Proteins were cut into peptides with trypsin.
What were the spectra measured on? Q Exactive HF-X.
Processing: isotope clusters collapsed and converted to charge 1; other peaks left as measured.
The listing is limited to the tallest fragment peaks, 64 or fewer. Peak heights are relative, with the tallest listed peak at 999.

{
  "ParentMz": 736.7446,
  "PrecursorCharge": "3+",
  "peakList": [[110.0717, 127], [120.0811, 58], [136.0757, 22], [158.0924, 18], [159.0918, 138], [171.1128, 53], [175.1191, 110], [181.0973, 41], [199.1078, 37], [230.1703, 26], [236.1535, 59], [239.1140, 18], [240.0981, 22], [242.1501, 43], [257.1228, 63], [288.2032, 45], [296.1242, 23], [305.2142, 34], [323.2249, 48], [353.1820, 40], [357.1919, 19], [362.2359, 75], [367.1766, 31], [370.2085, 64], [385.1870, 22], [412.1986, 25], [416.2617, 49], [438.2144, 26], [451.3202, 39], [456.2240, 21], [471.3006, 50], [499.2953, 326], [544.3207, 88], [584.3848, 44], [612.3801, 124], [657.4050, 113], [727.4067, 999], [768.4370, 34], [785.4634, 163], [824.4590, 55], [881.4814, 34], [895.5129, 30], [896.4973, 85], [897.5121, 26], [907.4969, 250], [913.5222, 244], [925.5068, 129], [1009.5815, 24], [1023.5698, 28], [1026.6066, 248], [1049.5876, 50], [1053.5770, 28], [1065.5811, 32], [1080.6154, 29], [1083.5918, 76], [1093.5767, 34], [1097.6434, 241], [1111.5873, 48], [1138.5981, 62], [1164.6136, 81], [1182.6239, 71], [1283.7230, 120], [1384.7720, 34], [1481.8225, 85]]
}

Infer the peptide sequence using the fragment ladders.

The 3+ precursor at m/z 736.7446 corresponds to a neutral mass of 2207.212 Da.

y-ion ladder, read starting at the C-terminus, from H2O plus a proton (19.018):
y1 175.1191: +156.1013 = R
y2 288.2032: +113.0841 = L/I
y3 416.2617: +128.0585 = Q
y4 544.3207: +128.0590 = Q
y5 657.4050: +113.0843 = L/I
y6 785.4634: +128.0584 = Q
y7 913.5222: +128.0588 = Q
y8 1026.6066: +113.0844 = L/I
y9 1097.6434: +71.0368 = A
y10 1283.7230: +186.0796 = W
y11 1384.7720: +101.0490 = T
y12 1481.8225: +97.0505 = P
Spacing between the final y ion and MH+: 726.40 = residues not identified by this step

b ions: N-terminus first, starting mass one proton (1.007):
b1 362.2359: +361.2286 = G with the terminal +304.21
b2 499.2953: +137.0594 = H
b3 612.3801: +113.0848 = L/I
b4 727.4067: +115.0266 = D
b5 824.4590: +97.0523 = P
b6 925.5068: +101.0478 = T
b7 1111.5873: +186.0805 = W
b8 1182.6239: +71.0366 = A

The spectrum matches [+304.2071]-GHLDPTWALQQLQQLR, whose calculated mass is 2207.214 Da. The mass differences alone cannot distinguish L from I.

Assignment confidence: 99%
Marked peaks: 727.4067 (b4+) | 499.2953 (b2+) | 907.4969 (b6-H2O+) | 1026.6066 (y8+) | 913.5222 (y7+) | 1097.6434 (y9+) | 785.4634 (y6+) | 159.0918 (imm W) | 925.5068 (b6+) | 110.0717 (imm H) | 612.3801 (b3+) | 1283.7230 (y10+) | 657.4050 (y5+) | 175.1191 (y1+) | 544.3207 (y4+) | 1481.8225 (y12+) | 896.4973 (y7-NH3+) | 1164.6136 (b8-H2O+) | 1083.5918 (a7+) | 362.2359 (b1+) | 1182.6239 (b8+) | 370.2085 (LQQ internal) | 257.1228 (QQ internal) | 824.4590 (b5+) | 171.1128 (PT-CO internal) | 471.3006 (a2+) | 416.2617 (y3+) | 1111.5873 (b7+) | 288.2032 (y2+) | 584.3848 (a3+) | 242.1501 (LQ internal) | 181.0973 (PT-H2O internal) | 199.1078 (PT internal) | 1093.5767 (b7-H2O+) | 305.2142 (cleaved tag) | 1384.7720 (y11+) | 768.4370 (y6-NH3+) | 367.1766 (PTW-H2O internal) | 1080.6154 (y9-NH3+) | 897.5121 (a6+) | 1009.5815 (y8-NH3+) | 385.1870 (PTW internal) | 456.2240 (PTWA internal) | 158.0924 (y1-NH3+)